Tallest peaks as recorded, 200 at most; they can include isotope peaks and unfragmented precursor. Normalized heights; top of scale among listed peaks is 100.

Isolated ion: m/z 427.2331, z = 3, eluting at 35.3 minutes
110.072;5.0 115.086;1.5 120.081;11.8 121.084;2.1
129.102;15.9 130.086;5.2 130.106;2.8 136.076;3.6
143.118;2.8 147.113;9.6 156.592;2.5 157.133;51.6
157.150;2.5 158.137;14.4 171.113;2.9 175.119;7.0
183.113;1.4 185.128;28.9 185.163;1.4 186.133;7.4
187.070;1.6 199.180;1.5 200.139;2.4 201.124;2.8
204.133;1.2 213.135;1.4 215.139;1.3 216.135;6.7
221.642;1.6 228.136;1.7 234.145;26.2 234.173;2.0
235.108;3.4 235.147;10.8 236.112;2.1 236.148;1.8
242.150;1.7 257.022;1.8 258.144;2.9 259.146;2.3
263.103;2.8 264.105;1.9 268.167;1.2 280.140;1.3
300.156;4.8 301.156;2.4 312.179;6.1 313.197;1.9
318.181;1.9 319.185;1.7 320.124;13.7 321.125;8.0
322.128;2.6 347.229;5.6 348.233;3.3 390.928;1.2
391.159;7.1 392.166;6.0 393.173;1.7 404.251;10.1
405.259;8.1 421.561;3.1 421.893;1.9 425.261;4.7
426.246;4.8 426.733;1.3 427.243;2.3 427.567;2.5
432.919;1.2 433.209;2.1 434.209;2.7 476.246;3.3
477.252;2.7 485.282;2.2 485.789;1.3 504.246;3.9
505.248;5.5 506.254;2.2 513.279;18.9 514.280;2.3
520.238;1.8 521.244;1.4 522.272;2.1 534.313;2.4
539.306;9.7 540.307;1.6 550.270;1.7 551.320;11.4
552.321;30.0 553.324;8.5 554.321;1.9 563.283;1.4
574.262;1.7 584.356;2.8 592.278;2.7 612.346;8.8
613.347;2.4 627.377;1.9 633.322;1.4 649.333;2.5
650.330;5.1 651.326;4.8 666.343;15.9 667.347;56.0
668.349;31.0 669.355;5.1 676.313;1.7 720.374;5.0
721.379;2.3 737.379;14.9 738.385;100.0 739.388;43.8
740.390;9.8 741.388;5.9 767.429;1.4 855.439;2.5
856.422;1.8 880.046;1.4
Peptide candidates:
1. (carb)-LRAEVENLHR (confidence 70%)
Measured neutral mass: 1278.677 Da
Assignments: 175.12 (y1) | 312.18 (y2) | 156.59 (y2++) | 425.26 (y3) | 213.14 (y3++) | 539.31 (y4) | 313.20 (b2) | 513.28 (b4) | 612.35 (b5) | 855.44 (b7) | 522.27 (y4-NH3) | 650.33 (y5-H2O) | 651.33 (y5-NH3) | 476.25 (b8-NH3++) | 129.10 (a1) | 485.28 (a4) | 584.36 (a5) | 421.56 (precursor-NH3+++) | 110.07 (immonium H) | 130.11 (a1 isotope) | 421.89 (precursor-NH3+++ isotope) | 514.28 (b4 isotope) | 540.31 (y4 isotope) | 613.35 (b5 isotope)

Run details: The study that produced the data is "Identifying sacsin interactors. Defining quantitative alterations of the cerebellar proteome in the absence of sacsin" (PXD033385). Species listed for the study: Homo sapiens and Mus musculus. Protein digestion was performed with trypsin. Fragment ions were generated by HCD.